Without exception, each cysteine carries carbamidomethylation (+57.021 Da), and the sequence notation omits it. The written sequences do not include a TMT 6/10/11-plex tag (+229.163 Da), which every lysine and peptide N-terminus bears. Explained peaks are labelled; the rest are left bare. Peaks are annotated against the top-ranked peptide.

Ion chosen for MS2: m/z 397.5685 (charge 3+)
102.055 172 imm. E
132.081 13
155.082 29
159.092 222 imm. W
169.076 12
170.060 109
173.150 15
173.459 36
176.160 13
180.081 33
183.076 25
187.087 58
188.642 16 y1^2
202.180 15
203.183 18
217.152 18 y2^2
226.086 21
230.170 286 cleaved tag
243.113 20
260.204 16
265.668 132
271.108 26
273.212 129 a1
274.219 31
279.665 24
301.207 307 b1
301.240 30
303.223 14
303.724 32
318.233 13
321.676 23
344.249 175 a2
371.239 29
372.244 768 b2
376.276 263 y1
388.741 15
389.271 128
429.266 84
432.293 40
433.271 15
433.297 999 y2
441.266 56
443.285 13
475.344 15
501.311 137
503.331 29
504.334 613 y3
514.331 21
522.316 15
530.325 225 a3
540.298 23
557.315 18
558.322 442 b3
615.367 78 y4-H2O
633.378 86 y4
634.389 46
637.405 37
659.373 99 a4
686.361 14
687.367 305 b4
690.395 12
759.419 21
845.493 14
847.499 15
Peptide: AAWEAGK (very strong)
Modified residues: only the fixed ones
Molecular formula: C49[13C]8H89N11[15N]2O14
Precursor mass error: -2.0 ppm
Matched intensity: 77%
Bonds covered: 6 of 6
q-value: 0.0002
Source protein: Acetyl-CoA acetyltransferase, mitochondrial (ACAT1, P24752)
Organism: Homo sapiens
Measured neutral mass: 1189.684 Da
Residues whose order the peaks leave open: none

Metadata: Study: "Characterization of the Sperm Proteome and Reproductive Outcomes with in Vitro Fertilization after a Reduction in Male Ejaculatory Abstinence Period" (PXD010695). The sample was sourced from Homo sapiens. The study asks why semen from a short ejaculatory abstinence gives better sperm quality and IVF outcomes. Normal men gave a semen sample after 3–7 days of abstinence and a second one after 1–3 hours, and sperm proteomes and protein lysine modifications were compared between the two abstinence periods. Conditions of this sample: material: sperm from semen; clinical group: normal. Proteins were digested with trypsin. Instrument and fragmentation method: Orbitrap Fusion, HCD.